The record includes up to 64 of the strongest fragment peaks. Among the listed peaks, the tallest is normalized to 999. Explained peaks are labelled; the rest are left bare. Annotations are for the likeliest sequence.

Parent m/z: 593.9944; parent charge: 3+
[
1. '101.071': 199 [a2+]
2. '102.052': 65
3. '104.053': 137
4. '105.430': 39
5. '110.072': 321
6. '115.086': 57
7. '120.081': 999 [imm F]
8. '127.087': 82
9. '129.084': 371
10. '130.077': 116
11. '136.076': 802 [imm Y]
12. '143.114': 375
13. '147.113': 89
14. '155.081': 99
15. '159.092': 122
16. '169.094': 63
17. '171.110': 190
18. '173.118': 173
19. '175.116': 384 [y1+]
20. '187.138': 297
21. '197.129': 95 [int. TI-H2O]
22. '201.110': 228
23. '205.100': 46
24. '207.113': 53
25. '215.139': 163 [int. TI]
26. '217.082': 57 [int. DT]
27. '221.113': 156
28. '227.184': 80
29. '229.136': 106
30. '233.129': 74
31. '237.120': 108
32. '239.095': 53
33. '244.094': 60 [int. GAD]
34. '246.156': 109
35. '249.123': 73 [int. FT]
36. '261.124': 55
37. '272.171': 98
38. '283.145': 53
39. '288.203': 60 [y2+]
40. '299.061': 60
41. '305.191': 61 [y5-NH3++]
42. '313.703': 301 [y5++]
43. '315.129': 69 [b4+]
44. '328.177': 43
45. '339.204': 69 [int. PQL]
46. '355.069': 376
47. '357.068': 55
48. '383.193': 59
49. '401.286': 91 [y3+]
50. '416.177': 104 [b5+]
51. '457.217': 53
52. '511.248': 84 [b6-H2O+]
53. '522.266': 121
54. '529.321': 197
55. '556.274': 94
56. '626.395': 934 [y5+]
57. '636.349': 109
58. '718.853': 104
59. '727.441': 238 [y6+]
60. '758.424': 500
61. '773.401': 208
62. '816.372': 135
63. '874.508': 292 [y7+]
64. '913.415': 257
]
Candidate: AGADTIITYFTPQLLR [very strong]
Modified residues: none
Formula: C82H130N20O24
Mass error: +2.6 ppm
Bonds covered: 8 of 15
Protein's organism: Gallus gallus
Observed mass: 1778.961 Da
Residues whose order the peaks leave open: A1-D4, I6-Y9, P12-Q13

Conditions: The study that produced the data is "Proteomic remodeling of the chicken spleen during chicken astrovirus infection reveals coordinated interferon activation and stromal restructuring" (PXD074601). Sampled organism(s): Gallus gallus. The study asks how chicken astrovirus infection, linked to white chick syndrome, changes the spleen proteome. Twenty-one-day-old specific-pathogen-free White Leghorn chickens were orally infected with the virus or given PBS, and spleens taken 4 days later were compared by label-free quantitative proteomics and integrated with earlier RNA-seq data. Conditions of this sample: strain: specific-pathogen-free White Leghorn; material: spleen; time: 4 days post-infection. Protease for the digest: trypsin. Acquired on Q Exactive.